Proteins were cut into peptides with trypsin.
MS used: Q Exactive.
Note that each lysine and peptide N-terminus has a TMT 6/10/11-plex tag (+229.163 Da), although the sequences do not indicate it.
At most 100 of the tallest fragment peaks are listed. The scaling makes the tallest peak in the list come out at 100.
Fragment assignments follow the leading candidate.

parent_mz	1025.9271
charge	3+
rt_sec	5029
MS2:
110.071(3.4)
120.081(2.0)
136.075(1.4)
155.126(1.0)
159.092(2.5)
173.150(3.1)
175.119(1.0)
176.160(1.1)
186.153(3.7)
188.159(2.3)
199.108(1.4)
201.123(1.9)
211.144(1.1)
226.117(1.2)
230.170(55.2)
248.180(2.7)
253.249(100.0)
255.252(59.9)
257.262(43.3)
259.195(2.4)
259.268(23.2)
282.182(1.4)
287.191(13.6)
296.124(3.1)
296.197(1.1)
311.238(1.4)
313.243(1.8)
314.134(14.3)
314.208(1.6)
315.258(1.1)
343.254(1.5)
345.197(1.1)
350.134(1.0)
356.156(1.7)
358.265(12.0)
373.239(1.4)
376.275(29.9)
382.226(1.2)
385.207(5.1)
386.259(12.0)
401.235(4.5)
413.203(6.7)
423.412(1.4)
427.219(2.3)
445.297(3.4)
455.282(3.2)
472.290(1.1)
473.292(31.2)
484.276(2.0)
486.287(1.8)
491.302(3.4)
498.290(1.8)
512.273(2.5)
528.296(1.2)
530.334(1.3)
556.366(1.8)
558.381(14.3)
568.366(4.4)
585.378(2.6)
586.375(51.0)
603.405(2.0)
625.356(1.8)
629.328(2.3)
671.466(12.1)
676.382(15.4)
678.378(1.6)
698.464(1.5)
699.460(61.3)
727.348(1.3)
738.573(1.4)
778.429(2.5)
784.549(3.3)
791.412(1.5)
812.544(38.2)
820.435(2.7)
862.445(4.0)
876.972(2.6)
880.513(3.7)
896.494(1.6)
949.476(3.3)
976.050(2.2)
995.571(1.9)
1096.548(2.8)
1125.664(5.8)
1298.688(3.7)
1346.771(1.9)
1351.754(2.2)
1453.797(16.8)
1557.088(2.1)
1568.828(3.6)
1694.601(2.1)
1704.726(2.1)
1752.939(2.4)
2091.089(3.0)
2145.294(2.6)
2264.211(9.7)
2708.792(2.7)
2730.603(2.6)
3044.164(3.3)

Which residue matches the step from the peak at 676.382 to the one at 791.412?
The residue matching the gap of 115.030 is aspartate (D), residue mass 115.027.

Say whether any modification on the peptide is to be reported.
No.

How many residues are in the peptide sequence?
The peptide is 23 residues long.

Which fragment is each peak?
120.081 [immonium F] | 199.108 [internal PT] | 201.123 [internal SL] | 211.144 [internal LP] | 230.170 [tag ion] | 259.195 [a1] | 287.191 [b1] | 296.124 [internal PTD-H2O] | 296.197 [internal SLL-H2O] | 314.134 [internal PTD] | 314.208 [internal SLL] | 358.265 [a2] | 376.275 [y1] | 386.259 [b2] | 413.203 [internal PTDV] | 427.219 [internal LPTD] | 445.297 [a3] | 455.282 [b3-H2O] | 473.292 [b3] | 491.302 [y2] | 512.273 [internal PTDVV] | 558.381 [a4] | 568.366 [b4-H2O] | 586.375 [b4] | 625.356 [internal PTDVVI] | 671.466 [a5] | 676.382 [y4] | 699.460 [b5] | 784.549 [a6] | 791.412 [y5] | 812.544 [b6] | 820.435 [y11++] | 862.445 [y6] | 876.972 [y12++] | 949.476 [y7] | 976.050 [y14++] | 1096.548 [y8] | 1125.664 [b9] | 1453.797 [y9] | 1568.828 [y10] | 1752.939 [y12] | 2264.211 [y17]

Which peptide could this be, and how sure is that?
GVSLLLPTDVVIADKFSADANDK - 99%

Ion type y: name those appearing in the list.
y1, y2, y4, y5, y6, y7, y8, y9, y10, y11, y12, y14 and y17.